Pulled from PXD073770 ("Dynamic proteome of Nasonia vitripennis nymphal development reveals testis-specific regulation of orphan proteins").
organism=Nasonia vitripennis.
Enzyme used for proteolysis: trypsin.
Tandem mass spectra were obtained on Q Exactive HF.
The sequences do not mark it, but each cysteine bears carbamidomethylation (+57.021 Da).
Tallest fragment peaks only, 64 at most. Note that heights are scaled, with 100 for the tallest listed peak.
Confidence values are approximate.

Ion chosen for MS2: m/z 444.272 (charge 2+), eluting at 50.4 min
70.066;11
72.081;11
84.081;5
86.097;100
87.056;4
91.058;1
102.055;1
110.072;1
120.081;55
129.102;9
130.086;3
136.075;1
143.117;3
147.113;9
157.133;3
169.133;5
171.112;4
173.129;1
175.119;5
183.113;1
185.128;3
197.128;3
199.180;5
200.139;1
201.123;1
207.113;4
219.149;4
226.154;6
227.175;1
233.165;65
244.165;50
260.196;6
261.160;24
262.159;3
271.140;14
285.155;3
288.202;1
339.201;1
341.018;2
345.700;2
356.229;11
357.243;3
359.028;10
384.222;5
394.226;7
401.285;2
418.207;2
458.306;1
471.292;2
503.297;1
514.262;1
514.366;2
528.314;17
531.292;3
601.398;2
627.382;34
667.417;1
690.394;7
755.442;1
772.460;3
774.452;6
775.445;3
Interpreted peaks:
y1 147.113
y2 244.165
y4 471.292
y5 528.314
y6 627.382
y7 774.452
b2 261.160
b5 531.292
y1-H2O 129.102
y1-NH3 130.086
y2-H2O 226.154
b5-NH3 514.262
a2 233.165
a5 503.297
int. VGN 271.140
int. GNI 285.155
int. VGNI 384.222
int. FVGN 418.207
imm P 70.066
imm V 72.081
imm K-NH3 84.081
imm L/I 86.097
imm N 87.056
imm F 120.081
Candidate sequences: {"LFVGNIPK": "99%"}
Modifications: none
Calculated mass: 886.5276 Da
Explained intensity: 79%
Precursor neutral mass: 886.529 Da
Stretches of unproven order: none